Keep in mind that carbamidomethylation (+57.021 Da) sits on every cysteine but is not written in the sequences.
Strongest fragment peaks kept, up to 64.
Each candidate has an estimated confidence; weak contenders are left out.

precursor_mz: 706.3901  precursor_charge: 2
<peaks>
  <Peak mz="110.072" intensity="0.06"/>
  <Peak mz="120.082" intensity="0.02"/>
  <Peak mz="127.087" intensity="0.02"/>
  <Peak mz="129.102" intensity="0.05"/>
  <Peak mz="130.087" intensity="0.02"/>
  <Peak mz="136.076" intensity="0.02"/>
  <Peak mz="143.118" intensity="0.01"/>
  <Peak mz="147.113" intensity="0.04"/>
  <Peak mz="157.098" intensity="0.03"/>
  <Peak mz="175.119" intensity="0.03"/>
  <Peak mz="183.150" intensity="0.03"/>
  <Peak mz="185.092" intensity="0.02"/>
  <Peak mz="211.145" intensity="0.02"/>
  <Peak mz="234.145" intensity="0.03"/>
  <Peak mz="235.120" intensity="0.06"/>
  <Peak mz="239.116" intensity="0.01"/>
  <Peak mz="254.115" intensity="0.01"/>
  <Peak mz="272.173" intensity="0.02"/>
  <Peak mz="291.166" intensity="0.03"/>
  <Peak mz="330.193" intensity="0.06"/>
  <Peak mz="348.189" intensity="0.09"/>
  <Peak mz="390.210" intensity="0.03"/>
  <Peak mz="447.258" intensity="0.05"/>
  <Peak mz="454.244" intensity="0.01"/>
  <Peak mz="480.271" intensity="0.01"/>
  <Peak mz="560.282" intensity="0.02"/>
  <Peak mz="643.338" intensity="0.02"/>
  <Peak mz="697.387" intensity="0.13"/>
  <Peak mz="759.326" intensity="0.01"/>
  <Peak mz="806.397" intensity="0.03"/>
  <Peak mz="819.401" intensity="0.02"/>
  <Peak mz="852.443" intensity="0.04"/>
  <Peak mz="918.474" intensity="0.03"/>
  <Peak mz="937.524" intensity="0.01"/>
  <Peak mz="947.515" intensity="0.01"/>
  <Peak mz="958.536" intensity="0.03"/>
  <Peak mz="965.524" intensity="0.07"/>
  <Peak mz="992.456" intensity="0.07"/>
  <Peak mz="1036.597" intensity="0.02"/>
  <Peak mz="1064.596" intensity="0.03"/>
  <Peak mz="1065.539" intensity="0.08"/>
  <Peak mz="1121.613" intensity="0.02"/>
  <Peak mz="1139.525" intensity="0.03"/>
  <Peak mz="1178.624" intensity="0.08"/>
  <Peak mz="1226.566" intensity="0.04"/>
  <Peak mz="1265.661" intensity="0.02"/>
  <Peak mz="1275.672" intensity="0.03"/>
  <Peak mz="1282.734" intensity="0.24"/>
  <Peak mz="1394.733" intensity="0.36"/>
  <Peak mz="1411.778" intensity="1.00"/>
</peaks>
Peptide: EPARPMVAIVGGSK
Confidence in the match: 99%
Other possibilities: nothing close
Calculated monoisotopic mass: 1410.7653 Da
Error: +0.2 ppm
Intensity explained: 63%
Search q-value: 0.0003
Protein: Phosphoglycerate kinase (pgk, A0A6S5JWX2)
Position in protein: 180-193
Precursor neutral mass: 1410.766 Da
Order not shown by the fragments: P2-R4, P5-A8
Peak identities: precursor+ at 1411.78, y13+ at 1282.73, precursor-H2O++ at 697.39, y4+ at 348.19, b12+ at 1178.62, b9+ at 965.52, y5+ at 447.26, y1-H2O+ at 129.10, b8+ at 852.44, y1+ at 147.11, y10+ at 958.54, y2+ at 234.15, y3+ at 291.17, b10+ at 1064.60, y1-NH3+ at 130.09, b13+ at 1265.66, a10+ at 1036.60, b11+ at 1121.61, b9-H2O+ at 947.52, a9+ at 937.52, b4+ at 454.24

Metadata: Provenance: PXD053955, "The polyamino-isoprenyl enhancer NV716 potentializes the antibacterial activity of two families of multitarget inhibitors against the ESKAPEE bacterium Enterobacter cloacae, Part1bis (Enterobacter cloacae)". Sample species: Enterobacter cloacae. The sample: strain: ATCC 23355; material: cell lysate; extract: streptavidin enrichment of click-labelled proteins. Enzyme: trypsin. The data come from Q Exactive Plus. The software merged each recognised isotope cluster into one peak at charge 1.